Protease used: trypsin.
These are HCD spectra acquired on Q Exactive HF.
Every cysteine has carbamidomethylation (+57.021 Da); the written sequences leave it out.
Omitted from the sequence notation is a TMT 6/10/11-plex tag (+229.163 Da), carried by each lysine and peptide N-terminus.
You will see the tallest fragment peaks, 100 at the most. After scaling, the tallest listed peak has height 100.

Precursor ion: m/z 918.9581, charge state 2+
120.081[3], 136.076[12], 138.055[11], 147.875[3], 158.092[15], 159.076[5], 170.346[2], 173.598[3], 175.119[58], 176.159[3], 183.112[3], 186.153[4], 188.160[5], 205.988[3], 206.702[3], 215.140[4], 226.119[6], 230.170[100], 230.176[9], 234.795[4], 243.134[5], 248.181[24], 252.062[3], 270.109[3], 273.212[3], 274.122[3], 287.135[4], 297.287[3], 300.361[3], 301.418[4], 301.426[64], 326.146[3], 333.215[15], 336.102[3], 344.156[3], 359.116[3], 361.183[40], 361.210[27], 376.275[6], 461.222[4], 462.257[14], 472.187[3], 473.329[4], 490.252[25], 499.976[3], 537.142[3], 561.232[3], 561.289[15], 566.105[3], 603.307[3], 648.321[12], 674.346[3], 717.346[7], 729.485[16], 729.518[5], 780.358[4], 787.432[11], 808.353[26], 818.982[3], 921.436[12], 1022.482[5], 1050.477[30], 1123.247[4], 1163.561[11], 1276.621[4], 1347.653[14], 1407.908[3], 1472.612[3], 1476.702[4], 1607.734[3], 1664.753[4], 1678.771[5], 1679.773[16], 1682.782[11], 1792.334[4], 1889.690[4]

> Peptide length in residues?
Number of residues: 14.

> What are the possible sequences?
* MEASCLELALEGER, 0.99

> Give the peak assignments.
* 175.119 = y1
* 361.183 = y3
* 603.307 = y5
* 674.346 = y6
* 787.432 = y7
* 1276.621 = y11
* 1347.653 = y12
* 361.210 = b1
* 490.252 = b2
* 561.289 = b3
* 648.321 = b4
* 808.353 = b5
* 921.436 = b6
* 1050.477 = b7
* 1163.561 = b8
* 158.092 = y1-NH3
* 287.135 = y2-NH3
* 344.156 = y3-NH3
* 333.215 = a1
* 462.257 = a2
* 780.358 = a5
* 1022.482 = a7
* 159.076 = int(AS)
* 215.140 = int(LE-CO)
* 243.134 = int(LE)
* 274.122 = int(CL)
* 230.170 = whole tag

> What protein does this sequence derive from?
G-protein-signaling modulator 2 (Gpsm2, Q8VDU0), residues 20 to 33; it is shared, with other genes numbering 1.

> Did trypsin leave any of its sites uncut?
None.

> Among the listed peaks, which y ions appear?
y1, y3, y5, y6, y7, y11 and y12.

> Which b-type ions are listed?
b1, b2, b3, b4, b5, b6, b7 and b8.